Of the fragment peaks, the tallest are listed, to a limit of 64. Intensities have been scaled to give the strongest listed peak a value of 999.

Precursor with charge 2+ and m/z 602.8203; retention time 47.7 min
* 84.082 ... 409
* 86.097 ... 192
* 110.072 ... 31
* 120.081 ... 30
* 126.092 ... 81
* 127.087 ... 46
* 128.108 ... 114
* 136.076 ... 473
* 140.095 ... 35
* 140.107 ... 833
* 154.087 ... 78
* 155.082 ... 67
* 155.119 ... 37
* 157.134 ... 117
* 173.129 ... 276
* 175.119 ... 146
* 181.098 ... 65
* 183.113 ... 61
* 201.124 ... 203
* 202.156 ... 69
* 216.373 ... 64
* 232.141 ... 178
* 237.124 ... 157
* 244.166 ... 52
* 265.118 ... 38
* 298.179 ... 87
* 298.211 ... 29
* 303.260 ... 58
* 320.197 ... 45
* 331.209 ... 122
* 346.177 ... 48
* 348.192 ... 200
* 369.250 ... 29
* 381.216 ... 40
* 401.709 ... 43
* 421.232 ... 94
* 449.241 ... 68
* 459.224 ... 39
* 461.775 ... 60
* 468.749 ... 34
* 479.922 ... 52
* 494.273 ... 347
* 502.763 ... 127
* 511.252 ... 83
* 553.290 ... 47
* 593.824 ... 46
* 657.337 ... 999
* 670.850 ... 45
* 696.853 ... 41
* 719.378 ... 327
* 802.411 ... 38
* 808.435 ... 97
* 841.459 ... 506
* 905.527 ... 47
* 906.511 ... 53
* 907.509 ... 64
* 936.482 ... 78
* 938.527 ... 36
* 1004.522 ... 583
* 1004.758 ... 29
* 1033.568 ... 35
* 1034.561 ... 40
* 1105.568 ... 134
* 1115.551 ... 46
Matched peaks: 175.12 y1 +R; 232.14 y2 +G; 331.21 y3 +V; 494.27 y4 +Y; 657.34 y5 +Y; 841.46 y6 +K[Propionyl]; 421.23 y6++; 1004.52 y7 +Y; 502.76 y7++; 1105.57 y8 +T; 553.29 y8++; 201.12 b2 +VT; 183.11 b2-H2O; 346.18 b3-H2O; 173.13 a2; 237.12 internal-TY-CO; 265.12 internal-TY; 320.20 internal-YK[Propionyl]-CO; 348.19 internal-YK[Propionyl]; 449.24 internal-TYK[Propionyl]; 511.25 internal-YK[Propionyl]Y; 136.08 Imm-Y
Match: VTYK[Propionyl]YYVGR, probability 0.90
Modified residues: propionylation on K4 | Molecular formula: C58H85N13O15 | Protein: PCI domain-containing protein 2 (PCID2, Q5JVF3) | Taxon: Homo sapiens | Neutral mass: 1203.626 Da | Stretches of unproven order: none

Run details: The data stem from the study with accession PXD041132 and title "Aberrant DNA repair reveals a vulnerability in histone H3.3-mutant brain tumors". Sample species: Homo sapiens. The protease used was trypsin. Fragment spectra were generated by HCD and measured on Q Exactive HF.